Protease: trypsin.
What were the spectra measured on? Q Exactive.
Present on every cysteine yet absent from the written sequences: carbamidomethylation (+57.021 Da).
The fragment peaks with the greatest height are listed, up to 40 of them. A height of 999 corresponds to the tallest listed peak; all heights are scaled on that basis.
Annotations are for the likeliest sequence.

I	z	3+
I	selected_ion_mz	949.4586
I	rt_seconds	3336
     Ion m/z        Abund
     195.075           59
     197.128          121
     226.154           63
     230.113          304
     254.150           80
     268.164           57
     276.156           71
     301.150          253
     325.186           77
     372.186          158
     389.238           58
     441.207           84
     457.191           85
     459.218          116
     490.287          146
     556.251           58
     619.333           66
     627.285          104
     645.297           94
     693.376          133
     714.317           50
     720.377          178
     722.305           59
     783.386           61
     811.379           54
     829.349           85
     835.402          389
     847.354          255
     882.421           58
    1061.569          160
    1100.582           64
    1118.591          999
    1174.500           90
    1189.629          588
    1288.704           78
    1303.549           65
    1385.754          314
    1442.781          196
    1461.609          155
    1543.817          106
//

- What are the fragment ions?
  197.128: int. PV
230.113: b2
254.150: int. GPV
268.164: int. PVA
276.156: y2
301.150: b3
325.186: int. GPVA
372.186: b4
389.238: y3
441.207: b5-H2O
457.191: int. PTEE
459.218: b5
490.287: y4
619.333: y5
627.285: b6-H2O
645.297: b6
693.376: y13++
714.317: b7-H2O
720.377: y6
829.349: b8-H2O
835.402: y7
847.354: b8
1061.569: y9
1100.582: y10-H2O
1118.591: y10
1174.500: b11
1189.629: y11
1288.704: y12
1303.549: b12
1385.754: y13
1442.781: y14
1461.609: b14
1543.817: y15

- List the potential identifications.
  TQAASWSDPTEETGPVAGILDTETLEK - 99%

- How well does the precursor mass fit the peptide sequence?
  Since the calculated m/z is 949.4575, the error works out to +1.2 ppm.

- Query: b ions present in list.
  b2, b3, b4, b5, b6, b8, b11, b12 and b14.

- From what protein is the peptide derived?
  Plectin (PLEC, A0A8P0N4L2), residues 4421 to 4447.

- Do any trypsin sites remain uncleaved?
  No, none.